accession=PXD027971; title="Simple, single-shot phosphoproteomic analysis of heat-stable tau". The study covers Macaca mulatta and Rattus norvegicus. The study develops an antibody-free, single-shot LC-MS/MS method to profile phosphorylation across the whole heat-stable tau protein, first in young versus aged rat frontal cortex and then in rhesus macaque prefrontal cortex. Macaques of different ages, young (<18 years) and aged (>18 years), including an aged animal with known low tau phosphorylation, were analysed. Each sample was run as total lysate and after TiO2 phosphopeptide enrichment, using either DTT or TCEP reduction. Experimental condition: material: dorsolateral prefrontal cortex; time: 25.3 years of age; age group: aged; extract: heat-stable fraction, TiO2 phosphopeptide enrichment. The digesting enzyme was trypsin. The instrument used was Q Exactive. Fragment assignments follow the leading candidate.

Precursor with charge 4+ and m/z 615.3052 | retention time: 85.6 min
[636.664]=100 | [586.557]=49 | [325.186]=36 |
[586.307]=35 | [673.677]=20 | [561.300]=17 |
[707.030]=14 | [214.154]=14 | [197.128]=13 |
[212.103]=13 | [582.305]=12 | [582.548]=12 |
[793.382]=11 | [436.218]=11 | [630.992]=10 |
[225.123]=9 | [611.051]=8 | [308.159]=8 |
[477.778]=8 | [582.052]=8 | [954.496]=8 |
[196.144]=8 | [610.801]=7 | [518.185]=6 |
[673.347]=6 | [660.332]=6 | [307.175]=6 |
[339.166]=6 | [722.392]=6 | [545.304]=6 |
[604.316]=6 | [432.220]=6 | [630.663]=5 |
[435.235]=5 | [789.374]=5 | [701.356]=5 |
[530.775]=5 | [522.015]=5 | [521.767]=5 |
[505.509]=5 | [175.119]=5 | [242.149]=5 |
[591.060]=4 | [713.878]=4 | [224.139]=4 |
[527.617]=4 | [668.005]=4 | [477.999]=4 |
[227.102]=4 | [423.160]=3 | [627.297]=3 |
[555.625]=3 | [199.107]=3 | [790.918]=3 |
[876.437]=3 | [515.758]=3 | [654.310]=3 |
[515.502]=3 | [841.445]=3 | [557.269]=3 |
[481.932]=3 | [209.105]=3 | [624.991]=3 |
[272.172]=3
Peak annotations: {"175.12": "y1", "199.11": "internal-PE-CO", "214.15": "a2", "224.14": "b2-H2O", "225.12": "b2-NH3", "227.10": "internal-PE", "242.15": "b2", "272.17": "y2", "325.19": "b3-H3PO4", "423.16": "b3", "477.78": "y9^2", "481.93": "y13^3", "527.62": "y14^3", "561.30": "y15^3", "604.32": "y16^3", "610.80": "precursor-H2O^4", "611.05": "precursor-NH3^4", "636.66": "y17^3", "713.88": "y13-NH3^2", "722.39": "y13^2", "790.92": "y14^2", "841.45": "y15^2", "954.50": "y17^2"}
Possible identities:
1. QLT(+79.97)QPETHFGREPAATVSRPR (very high, 99%)
PTMs: phosphorylation on T3; Formula: C102H165N34O35P; Error: +0.1 ppm; Matched intensity: 43%; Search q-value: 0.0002; Protein: Drebrin-like protein (DBNL, A0A1D5QI72); Protein positions: 395-415; Protein's organism: Macaca mulatta; Measured neutral mass: 2457.192 Da; Order not shown by the fragments: Q1-L2, F9-E12, P13-R19